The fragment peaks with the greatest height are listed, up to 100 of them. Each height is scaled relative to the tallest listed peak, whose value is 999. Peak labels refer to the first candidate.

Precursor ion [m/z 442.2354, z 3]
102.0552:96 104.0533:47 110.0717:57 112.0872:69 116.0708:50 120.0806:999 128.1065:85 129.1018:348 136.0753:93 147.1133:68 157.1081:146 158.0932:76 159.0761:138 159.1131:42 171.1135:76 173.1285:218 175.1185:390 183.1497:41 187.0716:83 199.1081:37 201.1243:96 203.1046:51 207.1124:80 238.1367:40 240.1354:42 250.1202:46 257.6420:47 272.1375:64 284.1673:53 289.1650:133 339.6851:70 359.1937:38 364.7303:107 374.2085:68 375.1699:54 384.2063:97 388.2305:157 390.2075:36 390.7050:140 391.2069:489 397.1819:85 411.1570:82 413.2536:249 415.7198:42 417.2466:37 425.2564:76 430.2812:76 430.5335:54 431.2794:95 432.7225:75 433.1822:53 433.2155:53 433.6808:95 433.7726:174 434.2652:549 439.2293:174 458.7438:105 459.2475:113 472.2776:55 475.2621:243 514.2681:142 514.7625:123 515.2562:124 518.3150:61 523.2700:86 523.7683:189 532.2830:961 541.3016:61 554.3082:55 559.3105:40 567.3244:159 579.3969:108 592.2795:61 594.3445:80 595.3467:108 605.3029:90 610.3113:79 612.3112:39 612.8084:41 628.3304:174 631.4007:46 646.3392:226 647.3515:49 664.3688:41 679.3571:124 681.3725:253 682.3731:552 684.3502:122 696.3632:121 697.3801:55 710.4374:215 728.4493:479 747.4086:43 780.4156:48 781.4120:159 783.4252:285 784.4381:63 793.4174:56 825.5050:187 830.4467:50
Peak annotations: 102.0552 immonium E | 112.0872 immonium R-NH3 | 120.0806 immonium F | 157.1081 y1-H2O | 158.0932 y1-NH3 | 175.1185 y1 | 238.1367 y4++ | 257.6420 y5-H2O++ | 272.1375 y2-NH3 | 289.1650 y2 | 359.1937 b3 | 388.2305 y3 | 472.2776 b4 | 475.2621 y4 | 514.2681 y5-H2O | 515.2562 y5-NH3 | 532.2830 y5 | 541.3016 b5-H2O | 559.3105 b5 | 628.3304 b6-H2O | 646.3392 b6 | 679.3571 y6 | 793.4174 b7
Call: KTEISSFGSVNR [0.99]
Elemental formula: C56H93N17O20 | Monoisotopic mass: 1323.6783 Da | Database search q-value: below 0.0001 | Source protein: DNA topoisomerase (ATP-hydrolyzing) (Amuc_0128, B2ULS8) | Residues: 449-460 | Order taken from the database: K1-E3
Likely interfering peptide: RPIVLMR (2+, m/z 442.78): 518.3150 y4 | 579.3969 b5 | 631.4007 y5 | 710.4374 b6 | 728.4493 y6

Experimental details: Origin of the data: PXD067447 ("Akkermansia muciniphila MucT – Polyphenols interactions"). The sample was obtained from Akkermansia muciniphila ATCC BAA-835. Sample conditions: strain: MucT (ATCC BAA-835); material: cells; medium: basal medium; treatment: vehicle control; time: 21 h. Proteins were cut into peptides with trypsin. Precursors were fragmented using HCD; instrument: Orbitrap Exploris 480.